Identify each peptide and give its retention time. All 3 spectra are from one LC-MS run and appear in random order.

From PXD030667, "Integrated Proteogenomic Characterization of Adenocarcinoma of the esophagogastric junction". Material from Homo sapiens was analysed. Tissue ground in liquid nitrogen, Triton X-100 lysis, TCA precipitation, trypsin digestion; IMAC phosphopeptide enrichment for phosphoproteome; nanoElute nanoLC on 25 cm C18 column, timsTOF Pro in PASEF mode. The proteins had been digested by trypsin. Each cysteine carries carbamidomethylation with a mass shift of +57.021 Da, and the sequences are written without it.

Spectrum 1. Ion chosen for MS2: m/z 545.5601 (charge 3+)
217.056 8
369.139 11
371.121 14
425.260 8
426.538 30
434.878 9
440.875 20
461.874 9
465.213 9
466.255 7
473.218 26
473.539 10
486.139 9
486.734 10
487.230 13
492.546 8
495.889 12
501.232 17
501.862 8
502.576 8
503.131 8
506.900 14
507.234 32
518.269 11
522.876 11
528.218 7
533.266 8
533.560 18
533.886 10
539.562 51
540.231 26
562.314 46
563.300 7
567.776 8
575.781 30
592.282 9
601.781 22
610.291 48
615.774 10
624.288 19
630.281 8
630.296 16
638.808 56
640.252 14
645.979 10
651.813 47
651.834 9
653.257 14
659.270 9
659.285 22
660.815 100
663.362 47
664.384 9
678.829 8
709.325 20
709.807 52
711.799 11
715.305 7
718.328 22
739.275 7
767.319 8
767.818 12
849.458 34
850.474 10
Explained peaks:
y3: 425.260
y12+++: 473.539
y9++: 518.269
p-H2O+++: 539.562
y4: 562.314
y10++: 575.781
y11-H3PO4++: 610.291
y11++: 659.285
y12-H3PO4++: 660.815
y5: 663.362
y12++: 709.807
y13-H3PO4++: 718.328
y13++: 767.319
y13++ isotope: 767.818
y7: 849.458
Interpretation: TDTS[Phospho]DGESVTHHIR
Est. probability: 0.98
Close rivals: none close
Eluted at 17.7 min

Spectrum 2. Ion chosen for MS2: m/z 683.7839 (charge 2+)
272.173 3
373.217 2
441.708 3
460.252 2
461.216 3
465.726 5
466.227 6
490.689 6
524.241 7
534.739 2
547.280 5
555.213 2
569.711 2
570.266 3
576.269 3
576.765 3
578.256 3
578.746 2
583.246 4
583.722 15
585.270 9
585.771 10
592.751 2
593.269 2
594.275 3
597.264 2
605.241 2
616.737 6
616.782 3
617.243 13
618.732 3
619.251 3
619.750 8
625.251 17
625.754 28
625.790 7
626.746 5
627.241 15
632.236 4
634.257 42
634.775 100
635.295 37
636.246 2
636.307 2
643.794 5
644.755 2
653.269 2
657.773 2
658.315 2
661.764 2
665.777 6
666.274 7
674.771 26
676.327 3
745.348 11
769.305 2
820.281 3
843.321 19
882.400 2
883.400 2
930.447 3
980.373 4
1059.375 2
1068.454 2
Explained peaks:
y2: 272.173
y3: 373.217
y8-H3PO4++: 441.708
y4: 460.252
y8++: 490.689
b5: 524.241
y10-H3PO4++: 534.739
y5: 547.280
y9++: 555.213
y11-H3PO4++: 578.256
y10++: 583.722
b6-H3PO4: 593.269
y11-NH3++: 618.732
y11++: 627.241
y6-H2O: 658.315
p-H2O++: 674.771
y6: 676.327
y7-H3PO4: 745.348
b7: 820.281
y7: 843.321
y8-H3PO4: 882.400
y8: 980.373
y10-H3PO4: 1068.454
Interpretation: LSGEHS[Phospho]ESSTPR
Est. probability: 0.99
Close rivals: none close
Eluted at 9.7 min

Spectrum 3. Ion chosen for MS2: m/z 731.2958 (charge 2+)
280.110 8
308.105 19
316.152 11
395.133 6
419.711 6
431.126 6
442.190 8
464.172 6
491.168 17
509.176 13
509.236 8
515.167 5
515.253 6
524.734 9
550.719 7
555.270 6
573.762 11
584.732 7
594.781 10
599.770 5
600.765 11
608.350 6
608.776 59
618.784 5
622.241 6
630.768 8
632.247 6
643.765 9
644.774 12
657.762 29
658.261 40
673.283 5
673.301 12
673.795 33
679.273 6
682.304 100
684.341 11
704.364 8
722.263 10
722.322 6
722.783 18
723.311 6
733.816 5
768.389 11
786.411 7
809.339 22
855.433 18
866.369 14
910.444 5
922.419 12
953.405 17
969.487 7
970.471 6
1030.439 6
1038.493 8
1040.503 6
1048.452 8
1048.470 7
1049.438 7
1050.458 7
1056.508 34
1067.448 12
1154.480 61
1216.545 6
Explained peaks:
a2: 280.110
b2: 308.105
y3: 316.152
b3: 395.133
y5-H3PO4: 442.190
b4-H2O: 491.168
b4: 509.176
b10-H3PO4++: 524.734
y6-H3PO4: 555.270
b12-H3PO4++: 608.776
b11++: 622.241
b12++: 657.762
b12++ isotope: 658.261
p-H3PO4++: 682.304
p-NH3++: 722.783
y8-H3PO4: 768.389
b7: 809.339
y9-H3PO4: 855.433
y8: 866.369
b8: 922.419
y9: 953.405
y10-H3PO4: 969.487
b10-H3PO4: 1048.470
y10-H2O: 1049.438
y11-H3PO4: 1056.508
y10: 1067.448
y11: 1154.480
b12-H3PO4: 1216.545
Interpretation: FCSNSGRLS[Phospho]GPAE
Est. probability: 0.99
Close rivals: none close
Eluted at 26.2 min